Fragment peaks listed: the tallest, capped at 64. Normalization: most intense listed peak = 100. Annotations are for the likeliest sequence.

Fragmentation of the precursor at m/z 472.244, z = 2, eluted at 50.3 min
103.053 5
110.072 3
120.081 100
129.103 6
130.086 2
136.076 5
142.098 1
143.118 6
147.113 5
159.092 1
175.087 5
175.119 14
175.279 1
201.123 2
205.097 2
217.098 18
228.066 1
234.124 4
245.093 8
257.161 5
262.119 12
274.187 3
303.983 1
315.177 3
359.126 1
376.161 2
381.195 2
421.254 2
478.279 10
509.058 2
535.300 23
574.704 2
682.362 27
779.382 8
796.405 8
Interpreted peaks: 175.119 y1 | 274.187 y2 | 421.254 y3 | 478.279 y4 | 535.300 y5 | 682.362 y6 | 796.405 y7 | 262.119 b2 | 257.161 y2-17 | 779.382 y7-17 | 245.093 b2-17 | 234.124 a2 | 381.195 a3 | 205.097 internal FG | 376.161 internal NFGG | 120.081 imm. F
Best match: FNFGGFVR (99%)
Modifications: none | Calculated mass: 942.4712 Da | Matched intensity: 76% | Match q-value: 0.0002 | Residues whose order the peaks leave open: none

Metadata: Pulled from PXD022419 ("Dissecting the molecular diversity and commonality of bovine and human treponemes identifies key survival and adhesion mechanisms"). Sample conditions: organism: Treponema pedis; material: cell pellet. Proteins were digested with trypsin. Run on Q Exactive.